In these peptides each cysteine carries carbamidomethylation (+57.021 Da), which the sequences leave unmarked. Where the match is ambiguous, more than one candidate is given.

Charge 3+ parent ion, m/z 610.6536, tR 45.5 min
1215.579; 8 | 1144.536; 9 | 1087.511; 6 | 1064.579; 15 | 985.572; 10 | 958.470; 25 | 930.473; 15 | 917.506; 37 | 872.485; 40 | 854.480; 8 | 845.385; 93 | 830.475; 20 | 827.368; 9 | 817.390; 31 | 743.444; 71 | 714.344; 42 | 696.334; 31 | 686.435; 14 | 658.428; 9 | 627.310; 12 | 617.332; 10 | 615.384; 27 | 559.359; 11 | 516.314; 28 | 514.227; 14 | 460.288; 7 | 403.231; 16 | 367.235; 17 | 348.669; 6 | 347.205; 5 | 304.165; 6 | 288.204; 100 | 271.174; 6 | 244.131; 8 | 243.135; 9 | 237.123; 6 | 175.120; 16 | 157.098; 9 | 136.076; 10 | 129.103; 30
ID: (+27.99)-ERAEISMLEGAVLDIR
Estimated confidence: 0.60
Labelled peaks:
1215.579; 8 (b11) | 1144.536; 9 (b10) | 1087.511; 6 (b9) | 1064.579; 15 (unassigned) | 985.572; 10 (y9) | 958.470; 25 (b8) | 930.473; 15 (a8) | 917.506; 37 (unassigned) | 872.485; 40 (y8) | 854.480; 8 (y8-H2O) | 845.385; 93 (b7) | 830.475; 20 (unassigned) | 827.368; 9 (b7-H2O) | 817.390; 31 (a7) | 743.444; 71 (y7) | 714.344; 42 (b6) | 696.334; 31 (b6-H2O) | 686.435; 14 (unassigned) | 658.428; 9 (unassigned) | 627.310; 12 (b5) | 617.332; 10 (unassigned) | 615.384; 27 (y5) | 559.359; 11 (unassigned) | 516.314; 28 (y4) | 514.227; 14 (b4) | 460.288; 7 (unassigned) | 403.231; 16 (y3) | 367.235; 17 (unassigned) | 348.669; 6 (b6-H2O^2) | 347.205; 5 (unassigned) | 304.165; 6 (unassigned) | 288.204; 100 (y2) | 271.174; 6 (y2-NH3) | 244.131; 8 (unassigned) | 243.135; 9 (int(EI)) | 237.123; 6 (unassigned) | 175.120; 16 (y1) | 157.098; 9 (unassigned) | 136.076; 10 (unassigned) | 129.103; 30 (unassigned)

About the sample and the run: Derived from Homo sapiens. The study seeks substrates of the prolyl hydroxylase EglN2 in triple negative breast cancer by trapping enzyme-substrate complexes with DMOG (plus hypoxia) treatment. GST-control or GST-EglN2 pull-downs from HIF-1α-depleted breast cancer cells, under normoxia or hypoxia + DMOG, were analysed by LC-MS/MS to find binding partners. Conditions of this sample: material: cell lysate GST pull-down; extract: GST affinity purification, tryptic peptides. For digestion, trypsin was used. Mass spectrometer Q Exactive, fragmentation HCD.